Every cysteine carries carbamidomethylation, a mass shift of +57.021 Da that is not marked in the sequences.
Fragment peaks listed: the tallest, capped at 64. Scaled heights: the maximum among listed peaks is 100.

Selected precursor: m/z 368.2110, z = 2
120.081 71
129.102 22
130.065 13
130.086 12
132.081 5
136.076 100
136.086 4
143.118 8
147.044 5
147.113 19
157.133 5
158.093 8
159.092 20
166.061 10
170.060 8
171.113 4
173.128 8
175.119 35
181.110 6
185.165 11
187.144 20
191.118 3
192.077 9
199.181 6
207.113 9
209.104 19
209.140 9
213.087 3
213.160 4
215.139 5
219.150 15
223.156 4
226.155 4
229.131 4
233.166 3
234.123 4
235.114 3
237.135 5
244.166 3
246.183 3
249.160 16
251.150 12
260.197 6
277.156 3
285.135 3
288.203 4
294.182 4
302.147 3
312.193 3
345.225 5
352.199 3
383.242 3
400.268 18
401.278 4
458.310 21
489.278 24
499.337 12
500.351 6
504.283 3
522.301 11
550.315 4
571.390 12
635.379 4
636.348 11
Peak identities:
mz,ion
175.119,y1+ +R
489.278,y5+
636.348,y6+ +F
504.283,b5+
158.093,y1-NH3+
302.147,y3-NH3+
229.131,b2-H2O+
219.150,a2+
120.081,imm F
Rank 1: VFGLSGR - 95%
PTMs: none
Elemental formula: C33H54N10O9
Theoretical neutral mass: 734.4075 Da
Precursor error: -0.1 ppm
Intensity explained: 25%
Backbone bonds with an ion: 4 of 6
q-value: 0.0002
Measured neutral mass: 734.407 Da
Residues whose order the peaks leave open: G3-S5

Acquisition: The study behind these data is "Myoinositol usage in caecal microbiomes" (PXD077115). Species of origin: Gallus gallus. Culture cell pellets washed in PBS, lysed in SDS buffer, SDS-PAGE with in-gel trypsin digestion, C18 stage-tip cleanup; label-free LC-MS/MS on Orbitrap; protein-SIP analysis with Sipros4. Recorded for this sample: material: enrichment culture cell pellet from caecal digesta; treatment: 13C-labelled myo-inositol, 1 mM; dose: 1 mM; time: 8 hour incubation; medium: anaerobic minimal medium, 39 °C. The protease used was trypsin. Tandem mass spectra were obtained on Q Exactive HF by means of HCD fragmentation.